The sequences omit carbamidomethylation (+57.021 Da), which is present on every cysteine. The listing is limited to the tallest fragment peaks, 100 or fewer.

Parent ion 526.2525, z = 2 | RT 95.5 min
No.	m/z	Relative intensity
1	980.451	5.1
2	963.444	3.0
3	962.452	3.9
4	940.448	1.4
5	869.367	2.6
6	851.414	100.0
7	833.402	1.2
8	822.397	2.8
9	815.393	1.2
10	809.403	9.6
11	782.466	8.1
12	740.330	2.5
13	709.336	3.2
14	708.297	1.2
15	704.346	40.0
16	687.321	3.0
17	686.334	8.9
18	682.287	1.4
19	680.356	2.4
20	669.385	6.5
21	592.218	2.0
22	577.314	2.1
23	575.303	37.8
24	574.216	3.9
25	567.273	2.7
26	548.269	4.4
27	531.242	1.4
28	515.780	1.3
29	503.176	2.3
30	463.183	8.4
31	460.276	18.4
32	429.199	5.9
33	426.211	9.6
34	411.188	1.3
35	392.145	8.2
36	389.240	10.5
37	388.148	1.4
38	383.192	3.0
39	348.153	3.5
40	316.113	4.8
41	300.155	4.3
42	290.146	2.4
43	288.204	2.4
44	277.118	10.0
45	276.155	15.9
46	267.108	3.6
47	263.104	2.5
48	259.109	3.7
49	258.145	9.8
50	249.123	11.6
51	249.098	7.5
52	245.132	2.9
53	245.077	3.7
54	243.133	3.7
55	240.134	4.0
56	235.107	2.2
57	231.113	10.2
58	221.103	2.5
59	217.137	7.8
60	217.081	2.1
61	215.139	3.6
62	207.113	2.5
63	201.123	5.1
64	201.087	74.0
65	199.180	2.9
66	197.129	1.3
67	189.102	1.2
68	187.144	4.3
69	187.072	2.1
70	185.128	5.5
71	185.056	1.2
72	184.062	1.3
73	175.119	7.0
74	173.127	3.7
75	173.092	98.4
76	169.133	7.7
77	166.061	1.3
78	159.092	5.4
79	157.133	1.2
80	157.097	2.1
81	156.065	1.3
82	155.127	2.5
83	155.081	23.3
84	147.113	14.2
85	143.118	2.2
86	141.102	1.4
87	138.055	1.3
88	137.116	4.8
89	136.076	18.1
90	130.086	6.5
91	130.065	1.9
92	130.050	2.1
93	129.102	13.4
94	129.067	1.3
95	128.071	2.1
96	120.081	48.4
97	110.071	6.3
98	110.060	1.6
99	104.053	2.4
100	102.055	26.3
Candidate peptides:
1. AEFQ[Deamidated]DALEK, near certain
Formula: C46H70N10O18; Error: +3.3 ppm; Backbone bonds with an ion: 8 of 8; Residues the ladder does not order: none
Marked peaks: y1 at 147.113, y2 at 276.155, y3 at 389.240, y4 at 460.276, y5 at 575.303, y6 at 704.346, y7 at 851.414, y7++ at 426.211, y8 at 980.451, b2 at 201.087, b3 at 348.153, y1-H2O at 129.102, y1-NH3 at 130.086, y2-H2O at 258.145, y6-H2O at 686.334, y6-NH3 at 687.321, y7-H2O at 833.402, y8-H2O at 962.452, b5-H2O at 574.216, a2 at 173.092, AL-CO internal at 157.133, AL internal at 185.128, DA internal at 187.072, LE-CO internal at 215.139, Q[Deamidated]D-CO internal at 217.081, LE internal at 243.133, Q[Deamidated]D internal at 245.077, EF-CO internal at 249.123, EF-H2O internal at 259.109, EF internal at 277.118, DAL internal at 300.155, Q[Deamidated]DA internal at 316.113, FQ[Deamidated]D internal at 392.145, Q[Deamidated]DAL internal at 429.199, FQ[Deamidated]DA internal at 463.183, Imm-E at 102.055, Imm-F at 120.081

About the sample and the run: The sample was taken from Homo sapiens. Sample details: material: FFPE prostate tissue; extract: whole cell protein extract; method: super-SILAC spike-in, SAX fractionation, Q Exactive. Protein digestion was performed with trypsin. The method of fragmentation was HCD.